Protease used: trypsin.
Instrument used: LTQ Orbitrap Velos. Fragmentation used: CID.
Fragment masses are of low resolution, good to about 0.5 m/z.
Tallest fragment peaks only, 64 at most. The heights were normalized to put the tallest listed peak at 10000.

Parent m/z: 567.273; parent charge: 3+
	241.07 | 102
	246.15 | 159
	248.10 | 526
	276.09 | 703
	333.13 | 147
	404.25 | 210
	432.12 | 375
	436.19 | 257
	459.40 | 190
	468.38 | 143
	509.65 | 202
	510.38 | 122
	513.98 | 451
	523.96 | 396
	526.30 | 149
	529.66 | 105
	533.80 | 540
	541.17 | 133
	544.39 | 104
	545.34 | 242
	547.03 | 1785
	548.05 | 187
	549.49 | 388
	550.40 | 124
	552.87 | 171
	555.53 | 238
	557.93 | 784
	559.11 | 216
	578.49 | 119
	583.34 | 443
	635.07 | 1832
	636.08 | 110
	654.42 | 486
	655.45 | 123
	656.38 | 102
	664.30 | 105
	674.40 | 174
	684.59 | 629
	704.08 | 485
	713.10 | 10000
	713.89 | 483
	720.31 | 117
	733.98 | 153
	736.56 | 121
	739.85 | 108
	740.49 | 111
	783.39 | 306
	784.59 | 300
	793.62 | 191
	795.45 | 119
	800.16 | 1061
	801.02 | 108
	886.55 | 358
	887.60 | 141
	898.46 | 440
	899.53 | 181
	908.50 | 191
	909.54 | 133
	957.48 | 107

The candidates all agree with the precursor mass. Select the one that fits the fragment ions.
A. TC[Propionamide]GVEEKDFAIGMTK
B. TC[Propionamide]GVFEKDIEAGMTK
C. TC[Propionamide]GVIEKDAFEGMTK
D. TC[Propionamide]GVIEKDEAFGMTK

Answer: D
Count of matched b and y ions: 11 for A, 10 for B, 16 for C and 20 for D.

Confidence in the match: almost certain
Peaks accounted for:
m/z 713.10: y13++
m/z 635.07: y11++
m/z 800.16: y14++
m/z 276.09: b2
m/z 684.59: y12++
m/z 654.42: y6
m/z 513.98: y9++
m/z 583.34: y5
m/z 898.46: y8
m/z 523.96: b9++
m/z 432.12: b4
m/z 783.39: y7
m/z 436.19: y4
m/z 545.34: b5
m/z 404.25: a4
m/z 899.53: y8 13C
m/z 655.45: y6 13C